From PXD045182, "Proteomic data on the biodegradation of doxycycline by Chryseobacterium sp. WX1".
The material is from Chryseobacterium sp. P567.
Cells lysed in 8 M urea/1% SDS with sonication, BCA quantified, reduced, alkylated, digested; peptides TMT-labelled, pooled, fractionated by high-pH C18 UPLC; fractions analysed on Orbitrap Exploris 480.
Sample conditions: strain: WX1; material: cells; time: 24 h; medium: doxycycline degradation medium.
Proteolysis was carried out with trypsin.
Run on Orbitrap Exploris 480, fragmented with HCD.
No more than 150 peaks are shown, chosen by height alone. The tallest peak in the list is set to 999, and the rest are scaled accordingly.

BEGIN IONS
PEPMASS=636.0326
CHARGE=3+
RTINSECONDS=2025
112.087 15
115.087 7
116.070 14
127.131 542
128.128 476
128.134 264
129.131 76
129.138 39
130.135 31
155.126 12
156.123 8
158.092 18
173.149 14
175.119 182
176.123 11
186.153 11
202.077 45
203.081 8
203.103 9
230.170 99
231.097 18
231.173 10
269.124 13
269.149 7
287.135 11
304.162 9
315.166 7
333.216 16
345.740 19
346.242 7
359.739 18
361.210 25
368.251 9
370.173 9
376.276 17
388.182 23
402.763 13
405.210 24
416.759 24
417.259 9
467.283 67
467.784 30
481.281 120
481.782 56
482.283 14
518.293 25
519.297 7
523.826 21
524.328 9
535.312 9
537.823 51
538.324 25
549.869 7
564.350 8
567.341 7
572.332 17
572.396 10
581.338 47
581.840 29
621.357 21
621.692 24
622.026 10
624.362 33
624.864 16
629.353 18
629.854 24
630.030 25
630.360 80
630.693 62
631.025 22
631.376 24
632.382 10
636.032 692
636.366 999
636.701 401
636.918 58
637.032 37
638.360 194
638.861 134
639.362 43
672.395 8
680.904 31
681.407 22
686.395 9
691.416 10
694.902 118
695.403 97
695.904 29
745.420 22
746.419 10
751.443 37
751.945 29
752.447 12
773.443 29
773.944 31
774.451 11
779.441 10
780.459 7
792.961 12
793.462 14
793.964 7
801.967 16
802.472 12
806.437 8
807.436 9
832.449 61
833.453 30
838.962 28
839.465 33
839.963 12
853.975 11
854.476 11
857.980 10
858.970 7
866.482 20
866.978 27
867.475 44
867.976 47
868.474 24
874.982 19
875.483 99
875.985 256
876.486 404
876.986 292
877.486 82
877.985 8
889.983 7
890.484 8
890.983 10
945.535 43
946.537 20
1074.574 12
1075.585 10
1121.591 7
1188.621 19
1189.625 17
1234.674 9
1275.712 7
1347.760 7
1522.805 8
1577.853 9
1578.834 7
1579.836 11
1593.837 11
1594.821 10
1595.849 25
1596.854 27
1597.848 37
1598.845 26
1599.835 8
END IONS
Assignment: (tmt)-MK(tmt)NELSNLITER, secure
Elemental formula: C76[13C]8H146N20[15N]2O25S
Calculated monoisotopic mass: 1905.0759 Da
Intensity explained: 73%
Bond coverage: 11 of 11
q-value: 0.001
Source protein: PA2169 family four-helix-bundle protein (EU348_09860, A0A411DMF9)
Position in protein: 52-63
Residues whose order the peaks leave open: none
Identified fragments:
175.119 y1
304.162 y2
405.210 y3
518.293 y4
631.376 y5
745.420 y6
832.449 y7
945.535 y8
1074.574 y9
1188.621 y10
773.443 y11 2+
361.210 b1
359.739 b2 2+
416.759 b3 2+
481.281 b4 2+
537.823 b5 2+
581.338 b6 2+
1275.712 b7
638.360 b7 2+
694.902 b8 2+
751.443 b9 2+
801.967 b10 2+
866.482 b11 2+
158.092 y1-NH3
287.135 y2-NH3
388.182 y3-NH3
572.332 b6-H2O 2+
629.353 b7-H2O 2+
686.395 b8-NH3 2+
792.961 b10-H2O 2+
857.980 b11-NH3 2+
333.216 a1
630.030 prec-H2O 3+
630.360 prec-NH3 3+
636.032 prec 3+
203.103 internal-TE-CO
231.097 internal-TE
315.166 internal-LSN
112.087 R-NH3 immonium
230.170 whole tag
127.131 reporter ion
128.128 reporter ion
128.134 reporter ion
129.131 reporter ion
129.138 reporter ion
130.135 reporter ion
176.123 y1 isotope
231.173 whole tag isotope
417.259 b3 2+ isotope
481.782 b4 2+ isotope
482.283 b4 2+ 2nd isotope
519.297 y4 isotope
538.324 b5 2+ isotope
581.840 b6 2+ isotope
629.854 b7-H2O 2+ isotope
630.693 prec-NH3 3+ isotope
631.025 prec-NH3 3+ 2nd isotope
632.382 y5 isotope
636.366 prec 3+ isotope
636.701 prec 3+ 2nd isotope
637.032 prec 3+ 3rd isotope
638.861 b7 2+ isotope
639.362 b7 2+ 2nd isotope
695.403 b8 2+ isotope
695.904 b8 2+ 2nd isotope
746.419 y6 isotope
751.945 b9 2+ isotope
752.447 b9 2+ 2nd isotope
773.944 y11 2+ isotope
774.451 y11 2+ 2nd isotope
793.462 b10-H2O 2+ isotope
793.964 b10-H2O 2+ 2nd isotope
802.472 b10 2+ isotope
833.453 y7 isotope
866.978 b11 2+ isotope
867.475 b11 2+ 2nd isotope
867.976 b11 2+ 3rd isotope
946.537 y8 isotope
1075.585 y9 isotope
1189.625 y10 isotope